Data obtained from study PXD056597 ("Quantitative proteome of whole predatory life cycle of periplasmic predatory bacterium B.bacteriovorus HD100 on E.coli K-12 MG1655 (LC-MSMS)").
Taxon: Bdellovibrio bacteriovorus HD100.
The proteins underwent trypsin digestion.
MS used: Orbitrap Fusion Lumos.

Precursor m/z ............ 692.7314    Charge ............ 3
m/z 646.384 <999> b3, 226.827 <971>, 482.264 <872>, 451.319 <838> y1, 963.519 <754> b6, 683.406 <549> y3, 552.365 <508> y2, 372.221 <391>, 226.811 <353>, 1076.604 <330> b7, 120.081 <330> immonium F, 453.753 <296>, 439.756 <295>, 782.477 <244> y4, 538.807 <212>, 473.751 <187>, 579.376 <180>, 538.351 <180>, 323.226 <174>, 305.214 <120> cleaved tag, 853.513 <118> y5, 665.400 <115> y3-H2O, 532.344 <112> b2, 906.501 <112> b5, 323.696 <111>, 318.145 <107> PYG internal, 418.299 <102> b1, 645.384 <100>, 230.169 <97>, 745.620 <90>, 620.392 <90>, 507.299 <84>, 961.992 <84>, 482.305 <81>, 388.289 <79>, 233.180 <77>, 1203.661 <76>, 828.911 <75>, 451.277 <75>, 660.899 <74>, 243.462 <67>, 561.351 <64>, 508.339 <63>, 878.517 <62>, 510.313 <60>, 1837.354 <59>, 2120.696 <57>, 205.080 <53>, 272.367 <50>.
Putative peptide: [+304.2071]-INNPYGLFAVMTK[+304.2071] (prob. 0.99)
Modified residues: a TMTpro tag on the N-terminus and a TMTpro tag on K13
Monoisotopic mass: 2075.1735 Da
Mass error: -0.5 ppm
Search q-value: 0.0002
Measured neutral mass: 2075.172 Da